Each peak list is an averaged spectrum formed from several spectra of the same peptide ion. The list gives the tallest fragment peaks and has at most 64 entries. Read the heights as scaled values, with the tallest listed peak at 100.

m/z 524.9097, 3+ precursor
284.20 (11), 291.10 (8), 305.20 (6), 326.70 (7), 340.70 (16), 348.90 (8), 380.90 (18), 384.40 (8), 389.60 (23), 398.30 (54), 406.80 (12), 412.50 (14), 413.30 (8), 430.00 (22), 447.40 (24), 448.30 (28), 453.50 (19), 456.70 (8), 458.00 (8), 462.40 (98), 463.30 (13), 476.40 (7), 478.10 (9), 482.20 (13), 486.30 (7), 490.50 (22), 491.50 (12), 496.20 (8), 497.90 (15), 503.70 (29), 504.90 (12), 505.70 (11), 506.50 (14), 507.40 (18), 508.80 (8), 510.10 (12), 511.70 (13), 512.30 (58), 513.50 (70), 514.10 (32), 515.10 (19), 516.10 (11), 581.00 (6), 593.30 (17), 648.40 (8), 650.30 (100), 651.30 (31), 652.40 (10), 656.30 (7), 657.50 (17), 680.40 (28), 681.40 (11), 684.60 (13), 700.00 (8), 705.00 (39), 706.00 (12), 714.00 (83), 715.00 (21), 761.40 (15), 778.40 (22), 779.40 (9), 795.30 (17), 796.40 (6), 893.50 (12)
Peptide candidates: {"AGHM[+15.9949]VPADQGDM[+15.9949]ALK": "confident, 99%"}
Modifications: oxidation on M4 and oxidation on M12 | Calculated mass: 1571.7072 Da | Cleavages seen: 9 of 14
Interpreted peaks:
* 305.20 = b6^2+
* 340.70 = b7^2+
* 398.30 = b8^2+
* 447.40 = y8^2+
* 462.40 = b9^2+
* 512.30 = b5
* 581.00 = y11^2+
* 593.30 = y5
* 650.30 = y6
* 651.30 = y6 M+1
* 657.50 = b13^2+
* 680.40 = b7
* 681.40 = b7 M+1
* 705.00 = b14-18^2+
* 714.00 = b14^2+
* 778.40 = y7
* 779.40 = y7 M+1
* 795.30 = b8
* 796.40 = b8 M+1
* 893.50 = y8

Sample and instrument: The sample is from Rattus norvegicus. The fragmentation method was CID. The fragment scans are low resolution (about ±0.5 m/z).